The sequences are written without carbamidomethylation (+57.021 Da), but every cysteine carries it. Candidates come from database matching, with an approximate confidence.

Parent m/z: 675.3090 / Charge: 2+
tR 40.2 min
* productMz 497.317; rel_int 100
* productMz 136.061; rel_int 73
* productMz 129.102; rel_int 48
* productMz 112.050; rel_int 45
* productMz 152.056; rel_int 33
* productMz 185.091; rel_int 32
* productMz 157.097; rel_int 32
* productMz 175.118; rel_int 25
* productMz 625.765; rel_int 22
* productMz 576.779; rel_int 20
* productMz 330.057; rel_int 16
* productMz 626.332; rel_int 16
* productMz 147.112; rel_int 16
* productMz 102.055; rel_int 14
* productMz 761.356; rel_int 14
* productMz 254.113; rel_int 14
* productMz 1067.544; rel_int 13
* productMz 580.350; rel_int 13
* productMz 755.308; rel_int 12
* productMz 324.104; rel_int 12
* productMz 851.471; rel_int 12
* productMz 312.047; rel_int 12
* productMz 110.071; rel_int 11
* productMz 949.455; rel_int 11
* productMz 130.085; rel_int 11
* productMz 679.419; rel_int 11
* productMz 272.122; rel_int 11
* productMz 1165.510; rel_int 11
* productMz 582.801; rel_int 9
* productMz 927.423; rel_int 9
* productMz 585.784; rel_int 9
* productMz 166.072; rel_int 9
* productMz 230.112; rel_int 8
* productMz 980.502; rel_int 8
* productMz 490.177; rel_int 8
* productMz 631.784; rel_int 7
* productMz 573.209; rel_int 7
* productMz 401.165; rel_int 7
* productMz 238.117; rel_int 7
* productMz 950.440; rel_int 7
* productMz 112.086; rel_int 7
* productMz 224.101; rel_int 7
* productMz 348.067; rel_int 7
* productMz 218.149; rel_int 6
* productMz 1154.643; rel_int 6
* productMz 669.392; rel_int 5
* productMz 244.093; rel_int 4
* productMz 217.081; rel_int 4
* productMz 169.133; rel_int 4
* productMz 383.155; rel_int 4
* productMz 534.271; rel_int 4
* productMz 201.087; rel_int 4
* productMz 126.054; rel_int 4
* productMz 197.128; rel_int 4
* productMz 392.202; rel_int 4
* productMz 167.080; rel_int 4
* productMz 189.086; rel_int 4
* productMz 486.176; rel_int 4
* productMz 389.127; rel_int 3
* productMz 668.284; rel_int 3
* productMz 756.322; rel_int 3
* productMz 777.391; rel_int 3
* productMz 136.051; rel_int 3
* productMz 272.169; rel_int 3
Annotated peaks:
497.317	y4
185.091	b2
157.097	a2
175.118	y1
102.055	imm E
254.113	b3-H2O
1067.544	y10-H3PO4
580.350	y5-H3PO4
755.308	b8-H3PO4
851.471	y8-H3PO4
949.455	y8
679.419	y6-H3PO4
272.122	b3
1165.510	y10
582.801	y11-H3PO4++
980.502	y9-H3PO4
631.784	y11++
573.209	b6
401.165	b4
112.086	imm R-NH3
217.081	SE internal
383.155	b4-H2O
534.271	y10-H3PO4++
167.080	b2-H2O
189.086	SE-CO internal
486.176	PSEGD internal
389.127	SEGD internal
777.391	y6
Potential peptides:
1) SPSEGDVT(+79.97)PPKR 99%
Mods: phosphorylation on T8
Elemental formula: C53H89N16O23P
Theoretical neutral mass: 1348.6024 Da
Mass error: +0.8 ppm
Bonds covered: 7 of 11

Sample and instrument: The study's record names Macaca mulatta and Rattus norvegicus. The proteins were cleaved with trypsin. Spectra from Q Exactive.